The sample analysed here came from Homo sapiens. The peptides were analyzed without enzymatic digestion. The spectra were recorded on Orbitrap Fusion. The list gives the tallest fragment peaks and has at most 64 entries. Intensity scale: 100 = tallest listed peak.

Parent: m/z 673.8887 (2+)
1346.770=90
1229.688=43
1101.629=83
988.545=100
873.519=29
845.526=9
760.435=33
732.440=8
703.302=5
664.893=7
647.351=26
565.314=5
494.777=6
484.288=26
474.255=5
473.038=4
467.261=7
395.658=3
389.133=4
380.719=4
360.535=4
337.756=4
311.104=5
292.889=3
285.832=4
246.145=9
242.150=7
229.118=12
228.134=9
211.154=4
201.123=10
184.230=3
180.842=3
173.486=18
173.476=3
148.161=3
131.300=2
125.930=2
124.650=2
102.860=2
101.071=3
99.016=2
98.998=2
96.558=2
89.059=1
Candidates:
1. RVIDYILDLQV (prob. 0.99)
Mass error: +1.7 ppm
Intensity explained: 83%
Bond coverage: 7 of 10
From protein: DNA-binding protein inhibitor ID-3 (ID3, Q02535)
Protein positions: 72-82
Species: Homo sapiens
Observed mass: 1345.763 Da
Ions assigned:
246.145	y_2
474.255	y_4
484.288	b_4
647.351	b_5
760.435	b_6
380.719	b_6²⁺
873.519	b_7
988.545	b_8
494.777	b_8²⁺
1101.629	b_9
1229.688	b_10
228.134	y_2-H2O
229.118	y_2-NH3
467.261	b_4-NH3
732.440	a_6
845.526	a_7
1346.770	prec
242.150	int LQ
101.071	Imm-Q